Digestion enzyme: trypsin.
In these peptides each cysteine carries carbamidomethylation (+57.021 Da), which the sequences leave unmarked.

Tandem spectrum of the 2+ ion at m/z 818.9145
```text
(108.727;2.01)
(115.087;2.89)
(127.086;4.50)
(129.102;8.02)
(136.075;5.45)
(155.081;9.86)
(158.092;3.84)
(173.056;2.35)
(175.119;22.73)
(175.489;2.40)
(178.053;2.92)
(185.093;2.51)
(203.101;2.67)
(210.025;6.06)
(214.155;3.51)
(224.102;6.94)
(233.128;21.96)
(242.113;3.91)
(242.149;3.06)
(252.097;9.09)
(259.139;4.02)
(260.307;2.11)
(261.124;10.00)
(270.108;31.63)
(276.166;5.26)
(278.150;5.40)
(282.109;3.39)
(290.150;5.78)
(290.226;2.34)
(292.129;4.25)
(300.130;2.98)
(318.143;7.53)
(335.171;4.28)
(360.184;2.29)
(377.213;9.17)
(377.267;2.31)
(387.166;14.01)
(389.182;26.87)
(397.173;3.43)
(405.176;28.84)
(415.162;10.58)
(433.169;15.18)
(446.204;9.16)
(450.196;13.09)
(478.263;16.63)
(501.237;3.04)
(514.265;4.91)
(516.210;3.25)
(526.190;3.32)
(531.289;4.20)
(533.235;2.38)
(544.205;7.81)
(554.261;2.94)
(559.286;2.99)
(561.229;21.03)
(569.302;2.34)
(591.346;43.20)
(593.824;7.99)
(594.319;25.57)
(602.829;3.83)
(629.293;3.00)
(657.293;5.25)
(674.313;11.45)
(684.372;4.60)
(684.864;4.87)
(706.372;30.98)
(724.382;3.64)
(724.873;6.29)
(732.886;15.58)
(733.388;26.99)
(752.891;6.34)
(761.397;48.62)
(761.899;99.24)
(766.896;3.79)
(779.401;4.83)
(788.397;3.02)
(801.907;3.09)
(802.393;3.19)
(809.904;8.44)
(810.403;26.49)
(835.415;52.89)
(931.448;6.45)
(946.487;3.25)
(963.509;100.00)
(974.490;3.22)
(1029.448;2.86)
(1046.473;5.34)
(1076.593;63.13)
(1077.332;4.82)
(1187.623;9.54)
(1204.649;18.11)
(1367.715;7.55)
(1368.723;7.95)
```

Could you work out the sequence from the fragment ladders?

Precursor m/z = 818.9145, charge = 2+, neutral mass = 1635.814 Da.

From a start of water plus a proton (19.018), the y ions read from the C-terminal end:
y1 175.119: +156.101 = R
y2 276.166: +101.047 = T
y3 377.213: +101.047 = T
y4 478.263: +101.050 = T
y5 591.346: +113.083 = L/I
y6 706.372: +115.026 = D
y7 835.415: +129.043 = E
y8 963.509: +128.094 = K
y9 1076.593: +113.084 = L/I
y10 1204.649: +128.056 = Q
y11 1367.715: +163.066 = Y
Spacing between the final y ion and MH+: 269.11 = an unread stretch

b ions in order from the N-terminus, measured from a proton (1.007):
b2 173.056: +172.049 = a mass that would fit D + G
b3 270.108: +97.052 = P
b4 433.169: +163.061 = Y
b5 561.229: +128.060 = Q
b6 674.313: +113.084 = L/I
b8 931.448: +257.135 = a mass that would fit A + W, or E + K, or R + T
b9 1046.473: +115.025 = D

That gives <172.049>PYQLKEDLTTTR; these steps do not settle the rest. Any L could be I.

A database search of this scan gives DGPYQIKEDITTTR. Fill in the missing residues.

- DG: calculated 172.048, observed 172.049
Whole peptide: calculated 1635.810 Da, measured 1635.814.

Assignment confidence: almost certain, 99%
Explained peaks:
175.119  y1
276.166  y2
377.213  y3
478.263  y4
591.346  y5
706.372  y6
835.415  y7
963.509  y8
1076.593  y9
1204.649  y10
602.829  y10^2+
1367.715  y11
732.886  y12^2+
761.397  y13^2+
173.056  b2
270.108  b3
433.169  b4
561.229  b5
674.313  b6
931.448  b8
1046.473  b9
158.092  y1-NH3
259.139  y2-NH3
360.184  y3-NH3
946.487  y8-NH3
1187.623  y10-NH3
593.824  y10-H2O^2+
594.319  y10-NH3^2+
752.891  y13-NH3^2+
252.097  b3-H2O
415.162  b4-H2O
544.205  b5-NH3
657.293  b6-NH3
1029.448  b9-NH3
242.113  a3
405.176  a4
533.235  a5
809.904  p-H2O^2+
810.403  p-NH3^2+
127.086  GP-CO internal
155.081  GP internal
185.093  TT-H2O internal
203.101  TT internal
214.155  QI-CO internal
233.128  PY-CO internal
242.149  QI internal
261.124  PY internal
292.129  YQ internal
318.143  GPY internal
389.182  PYQ internal
446.204  GPYQ internal
136.075  immonium Y
733.388  y12^2+ iso1
1368.723  y11 iso1